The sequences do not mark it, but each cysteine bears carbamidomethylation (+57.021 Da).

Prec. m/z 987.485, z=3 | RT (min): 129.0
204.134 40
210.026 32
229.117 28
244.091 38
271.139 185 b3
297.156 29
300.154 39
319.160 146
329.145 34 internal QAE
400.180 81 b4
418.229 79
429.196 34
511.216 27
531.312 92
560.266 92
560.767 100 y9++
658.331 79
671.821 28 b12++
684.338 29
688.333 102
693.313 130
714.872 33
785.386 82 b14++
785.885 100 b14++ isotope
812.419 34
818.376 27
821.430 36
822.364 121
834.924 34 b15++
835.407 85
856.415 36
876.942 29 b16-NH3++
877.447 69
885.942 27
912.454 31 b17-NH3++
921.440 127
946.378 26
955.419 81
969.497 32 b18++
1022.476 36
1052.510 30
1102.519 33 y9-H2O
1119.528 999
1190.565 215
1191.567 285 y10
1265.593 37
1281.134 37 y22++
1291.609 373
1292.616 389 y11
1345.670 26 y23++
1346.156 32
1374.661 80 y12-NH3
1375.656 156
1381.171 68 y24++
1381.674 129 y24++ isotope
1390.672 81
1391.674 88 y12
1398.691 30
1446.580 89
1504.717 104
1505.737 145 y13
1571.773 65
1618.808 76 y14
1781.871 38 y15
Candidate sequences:
  AQAETNEIKGHYLNVTAPTVEEMMKR (confidence 90%)
PTMs: none
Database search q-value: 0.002
Order not fixed by the main ion series: A1-Q2, T5-H11, T19-R26

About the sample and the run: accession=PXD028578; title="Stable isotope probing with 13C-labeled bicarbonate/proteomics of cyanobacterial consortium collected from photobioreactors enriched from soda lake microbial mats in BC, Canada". Sample conditions: organism: cyanobacterial consortium (Candidatus Phormidium alkaliphilum with heterotrophic bacteria); material: cell pellet; treatment: 13C-bicarbonate (2% 13C); setting: stirred photobioreactor, 16:8 h light:dark. Digestion enzyme: trypsin. Instrument used: Q Exactive. Fragmentation used: HCD.